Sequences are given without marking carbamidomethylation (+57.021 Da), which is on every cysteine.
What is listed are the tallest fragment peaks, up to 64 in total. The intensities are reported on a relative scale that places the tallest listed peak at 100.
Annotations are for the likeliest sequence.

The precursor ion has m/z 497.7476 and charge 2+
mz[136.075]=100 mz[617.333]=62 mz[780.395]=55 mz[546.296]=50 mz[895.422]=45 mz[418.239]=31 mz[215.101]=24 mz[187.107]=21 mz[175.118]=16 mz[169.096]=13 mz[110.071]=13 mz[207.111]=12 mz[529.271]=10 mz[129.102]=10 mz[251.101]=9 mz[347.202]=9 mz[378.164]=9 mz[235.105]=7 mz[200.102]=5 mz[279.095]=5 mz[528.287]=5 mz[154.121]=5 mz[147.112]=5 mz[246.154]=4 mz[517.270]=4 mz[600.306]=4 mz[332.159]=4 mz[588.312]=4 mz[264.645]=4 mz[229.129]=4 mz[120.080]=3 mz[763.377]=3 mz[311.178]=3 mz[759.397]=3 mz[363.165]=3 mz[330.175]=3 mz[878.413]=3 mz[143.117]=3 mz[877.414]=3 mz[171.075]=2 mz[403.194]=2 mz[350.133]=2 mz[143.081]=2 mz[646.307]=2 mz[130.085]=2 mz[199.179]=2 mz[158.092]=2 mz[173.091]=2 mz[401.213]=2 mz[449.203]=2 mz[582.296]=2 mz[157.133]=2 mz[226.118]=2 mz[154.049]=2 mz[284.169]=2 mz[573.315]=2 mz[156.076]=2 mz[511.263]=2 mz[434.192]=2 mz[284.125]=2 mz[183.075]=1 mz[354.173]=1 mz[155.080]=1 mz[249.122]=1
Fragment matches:
136.075	Y immonium
155.080	internal-AT-H2O
158.092	y1-NH3
173.091	internal-AT
175.118	y1
187.107	a2
200.102	internal-AQ
207.111	internal-YA-CO
215.101	b2
229.129	y2-NH3
235.105	internal-YA
246.154	y2
251.101	internal-DY-CO
264.645	y5-H2O++
279.095	internal-DY
330.175	y3-NH3
347.202	y3
350.133	internal-DYA
363.165	internal-YAQ
378.164	b3
401.213	y4-NH3
418.239	y4
449.203	b4
528.287	y5-H2O
529.271	y5-NH3
546.296	y5
600.306	y6-NH3
617.333	y6
780.395	y7
877.414	y8-H2O
878.413	y8-H2O M+1
895.422	y8
Leading candidate: VDYAQATAR, 99%
Molecular formula: C42H67N13O15
Theoretical neutral mass: 993.4880 Da
Neutral mass: 993.481 Da

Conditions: Proteins were subjected to digestion with trypsin. Measured on Orbitrap Exploris 480 (HCD).